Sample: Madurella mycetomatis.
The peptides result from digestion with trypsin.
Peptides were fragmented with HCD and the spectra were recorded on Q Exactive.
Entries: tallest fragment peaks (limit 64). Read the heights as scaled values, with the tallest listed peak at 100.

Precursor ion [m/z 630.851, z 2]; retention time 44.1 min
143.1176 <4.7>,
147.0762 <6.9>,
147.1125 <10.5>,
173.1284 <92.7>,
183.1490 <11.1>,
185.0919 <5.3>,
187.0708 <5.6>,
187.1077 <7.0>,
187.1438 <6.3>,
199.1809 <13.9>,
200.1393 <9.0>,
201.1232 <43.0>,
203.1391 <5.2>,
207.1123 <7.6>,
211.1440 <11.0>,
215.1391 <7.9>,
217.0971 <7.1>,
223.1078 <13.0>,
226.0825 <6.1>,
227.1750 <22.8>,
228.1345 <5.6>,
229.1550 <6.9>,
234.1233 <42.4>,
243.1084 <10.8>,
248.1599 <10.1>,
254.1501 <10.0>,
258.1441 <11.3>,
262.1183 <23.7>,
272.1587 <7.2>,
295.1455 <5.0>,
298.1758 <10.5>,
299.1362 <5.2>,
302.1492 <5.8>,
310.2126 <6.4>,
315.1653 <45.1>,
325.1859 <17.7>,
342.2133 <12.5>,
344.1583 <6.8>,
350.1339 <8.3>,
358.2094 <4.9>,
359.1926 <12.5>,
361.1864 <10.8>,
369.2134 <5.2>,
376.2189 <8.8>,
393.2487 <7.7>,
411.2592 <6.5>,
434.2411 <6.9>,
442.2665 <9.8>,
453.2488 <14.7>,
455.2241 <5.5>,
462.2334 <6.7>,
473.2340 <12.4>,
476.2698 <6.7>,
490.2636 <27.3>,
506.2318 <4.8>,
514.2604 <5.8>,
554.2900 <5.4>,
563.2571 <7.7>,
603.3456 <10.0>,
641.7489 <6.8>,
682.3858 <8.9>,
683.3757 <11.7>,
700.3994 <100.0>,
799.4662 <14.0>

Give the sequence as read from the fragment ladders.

For precursor m/z 630.851 and charge 2+: neutral mass 1259.687 Da.

Stepping through the y ions from the C-terminus, beginning from water plus a proton (19.018):
y1 147.1125: +128.0947 = K
y2 248.1599: +101.0474 = T
y3 376.2189: +128.0590 = Q
y4 490.2636: +114.0447 = N
y5 603.3456: +113.0820 = L/I
y6 700.3994: +97.0538 = P
y7 799.4662: +99.0668 = V
From the last y ion to the whole peptide (MH+): 461.23 = a gap, not read here

b series, reading in from the N-terminus, initial value a proton (1.007):
b2 201.1232: +200.1159 = a gap (could be L/I + S, or T + V, in either order)
b3 315.1653: +114.0421 = N
b4 462.2334: +147.0681 = F

These singly charged ions give only part of the sequence: <200.1159>NFVPLNQTK. L is written for L/I.

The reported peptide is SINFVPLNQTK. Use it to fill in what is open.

SI weighs 200.116, for the gap of 200.1159.
Calculated mass 1259.687 Da; observed 1259.687 Da.

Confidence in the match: almost certain, 99%
Peak labels:
147.11  y1
248.16  y2
376.22  y3
490.26  y4
603.35  y5
700.40  y6
799.47  y7
201.12  b2
315.17  b3
462.23  b4
358.21  y3-H2O
359.19  y3-NH3
473.23  y4-NH3
682.39  y6-H2O
683.38  y6-NH3
173.13  a2
434.24  a4
183.15  int(PL-CO)
200.14  int(IN-CO)
211.14  int(PL)
228.13  int(IN)
234.12  int(NF-CO)
243.11  int(NQ)
262.12  int(NF)
310.21  int(VPL)
325.19  int(PLN)
344.16  int(NQT)
361.19  int(NFV)
453.25  int(PLNQ)
554.29  int(PLNQT)